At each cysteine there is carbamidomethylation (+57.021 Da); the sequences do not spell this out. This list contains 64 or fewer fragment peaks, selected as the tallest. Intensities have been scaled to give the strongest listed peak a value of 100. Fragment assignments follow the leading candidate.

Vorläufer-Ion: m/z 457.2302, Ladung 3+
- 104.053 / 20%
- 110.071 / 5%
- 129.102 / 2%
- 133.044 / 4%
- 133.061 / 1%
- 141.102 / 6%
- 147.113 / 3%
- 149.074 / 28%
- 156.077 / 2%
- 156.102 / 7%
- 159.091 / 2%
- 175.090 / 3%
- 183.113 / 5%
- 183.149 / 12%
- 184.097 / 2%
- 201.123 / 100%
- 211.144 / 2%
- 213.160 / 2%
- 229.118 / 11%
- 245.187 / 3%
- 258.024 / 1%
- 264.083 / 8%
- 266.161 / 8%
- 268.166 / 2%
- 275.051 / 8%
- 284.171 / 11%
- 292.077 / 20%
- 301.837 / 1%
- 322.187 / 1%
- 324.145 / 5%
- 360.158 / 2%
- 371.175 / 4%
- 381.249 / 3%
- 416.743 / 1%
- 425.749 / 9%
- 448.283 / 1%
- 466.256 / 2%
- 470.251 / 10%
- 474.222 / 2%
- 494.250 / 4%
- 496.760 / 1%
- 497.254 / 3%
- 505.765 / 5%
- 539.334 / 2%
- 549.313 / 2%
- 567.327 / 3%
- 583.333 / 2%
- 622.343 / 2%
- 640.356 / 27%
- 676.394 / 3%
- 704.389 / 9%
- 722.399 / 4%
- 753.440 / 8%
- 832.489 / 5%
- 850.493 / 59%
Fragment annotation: a2 (201.12); y7 (850.49); y5 (640.36); internal MC (292.08); immonium M (104.05); internal PI-CO (183.15); b2 (229.12); y2 (284.17); y3 (470.25); y7²⁺ (425.75); internal PIGLWH (704.39); internal MC-CO (264.08); y6 (753.44); y2-H2O (266.16); internal WH (324.15); immonium H (110.07); y8²⁺ (505.77); internal CPI (371.18); immonium C(cam) (133.04); internal GLWH (494.25); internal PIGLW (567.33); internal PIGL (381.25); y8-NH3²⁺ (497.25); y1 (147.11); internal PI (211.14); y1-H2O (129.10); y4 (583.33); immonium W (159.09); internal PIG (268.17); b3 (360.16)
Potential peptides:
  DIMCPIGLWHK, 0.99
Elemental formula: C62H96N16O15S2
Bonds covered: 9 of 10
Protein: Methyltransferase (SMACR_08783, A0A8S8ZKI3)
Neutral mass: 1368.669 Da
Order taken from the database: D1-I2

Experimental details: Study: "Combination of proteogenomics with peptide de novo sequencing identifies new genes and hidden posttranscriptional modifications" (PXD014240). The sample originates from Sordaria macrospora. Conditions of this sample: strain: R19027 (wild type); genotype: wild type; genome: PRJNA391581; material: mycelium; time: 7 days; medium: BMM liquid medium; method: trypsin digestion, pH 8. Protein cleavage by trypsin.